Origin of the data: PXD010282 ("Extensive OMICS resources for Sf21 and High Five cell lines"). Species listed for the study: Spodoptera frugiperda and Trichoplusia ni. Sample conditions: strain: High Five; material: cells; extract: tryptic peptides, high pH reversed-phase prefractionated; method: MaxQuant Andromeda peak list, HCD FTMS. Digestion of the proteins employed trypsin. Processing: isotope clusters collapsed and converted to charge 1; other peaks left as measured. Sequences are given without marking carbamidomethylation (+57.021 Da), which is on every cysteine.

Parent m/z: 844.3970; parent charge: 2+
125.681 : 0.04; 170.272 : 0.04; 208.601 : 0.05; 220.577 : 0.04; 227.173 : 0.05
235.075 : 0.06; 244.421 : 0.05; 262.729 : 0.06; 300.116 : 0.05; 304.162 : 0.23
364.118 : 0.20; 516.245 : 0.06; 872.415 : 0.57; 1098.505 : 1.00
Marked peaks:
* 304.162 = y2 +ER
* 516.245 = y4 +PD
* 872.415 = y8
* 1098.505 = y10 +PE
* 227.173 = b2 +IL
* 235.075 = internal SM(ox)
* 364.118 = internal SM(ox)E
Shortlist:
  ILSM(ox)EPEPASTPDER	strong
PTMs: oxidation on M4
Chemical formula: C70H114N18O28S
Calculated mass: 1686.7771 Da
Precursor error: +1.4 ppm
Share of listed intensity explained: 87%
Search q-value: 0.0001
Protein: Uncharacterized protein LOC113508015 isoform X1 (LOC113508015, A0A7E5X0R8)
Precursor neutral mass: 1686.779 Da